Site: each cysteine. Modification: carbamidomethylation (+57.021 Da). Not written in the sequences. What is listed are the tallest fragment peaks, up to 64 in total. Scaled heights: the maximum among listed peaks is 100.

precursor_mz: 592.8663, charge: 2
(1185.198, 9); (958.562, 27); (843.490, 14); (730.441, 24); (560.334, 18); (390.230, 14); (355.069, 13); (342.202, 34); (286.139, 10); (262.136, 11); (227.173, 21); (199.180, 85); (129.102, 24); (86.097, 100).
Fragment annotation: 262.14 (y2 +DK), 390.23 (y3 +K), 560.33 (y5 +GL), 730.44 (y7 +GL), 958.56 (y9 +DL), 227.17 (b2 +LI), 342.20 (b3 +D), 129.10 (y1-H2O), 199.18 (a2), 286.14 (internal DLG), 86.10 (L/I immonium)
Best match: LIDLGLGLKDK [0.99]
PTMs: none | Calculated monoisotopic mass: 1183.7176 Da | Mass error: +0.4 ppm | Share of listed intensity explained: 91% | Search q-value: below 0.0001 | Order taken from the database: G5-L6, G7-L8, D10-K11

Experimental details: Species listed for the study: Streptococcus pneumoniae TIGR4 and Streptococcus pneumoniae D39. Recorded for this sample: strain: TIGR4; genotype: wild type; material: cell lysate; extract: size-exclusion fractions 4-5, >10 kDa, SDS-PAGE band. Digested with trypsin. MS instrument: Q Exactive HF.